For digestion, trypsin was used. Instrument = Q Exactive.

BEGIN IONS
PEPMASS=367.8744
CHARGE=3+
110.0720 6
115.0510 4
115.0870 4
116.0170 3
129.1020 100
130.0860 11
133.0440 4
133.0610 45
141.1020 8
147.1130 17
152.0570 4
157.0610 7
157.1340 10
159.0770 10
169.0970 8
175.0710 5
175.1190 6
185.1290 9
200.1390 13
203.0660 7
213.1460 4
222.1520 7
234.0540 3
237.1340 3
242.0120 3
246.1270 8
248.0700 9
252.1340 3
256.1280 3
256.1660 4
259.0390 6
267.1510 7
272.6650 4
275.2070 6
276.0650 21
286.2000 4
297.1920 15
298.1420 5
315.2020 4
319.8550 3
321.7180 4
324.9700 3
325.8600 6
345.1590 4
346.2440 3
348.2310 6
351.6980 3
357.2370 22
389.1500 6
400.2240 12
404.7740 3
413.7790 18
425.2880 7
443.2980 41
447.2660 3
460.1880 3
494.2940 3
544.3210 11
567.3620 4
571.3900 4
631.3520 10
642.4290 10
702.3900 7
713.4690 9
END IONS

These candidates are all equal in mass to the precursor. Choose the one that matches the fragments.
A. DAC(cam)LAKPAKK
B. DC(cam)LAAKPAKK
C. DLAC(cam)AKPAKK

Option B, DC(cam)LAAKPAKK. The number of matched b and y ions is 10 for A, 15 for B and 10 for C.

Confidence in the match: near certain
Fragment ions: 129.10: y1-H2O; 130.09: y1-NH3; 133.04: imm C(cam); 147.11: y1; 222.15: y4(2+); 248.07: a2; 256.17: internal LAA; 275.21: y2; 276.07: b2; 286.20: y5(2+); 297.19: internal AKP; 321.72: y6(2+); 345.16: internal C(cam)LA; 346.24: y3; 357.24: y7(2+); 389.15: b3; 413.78: y8(2+); 425.29: y4-H2O; 443.30: y4; 460.19: b4; 571.39: y5; 642.43: y6; 713.47: y7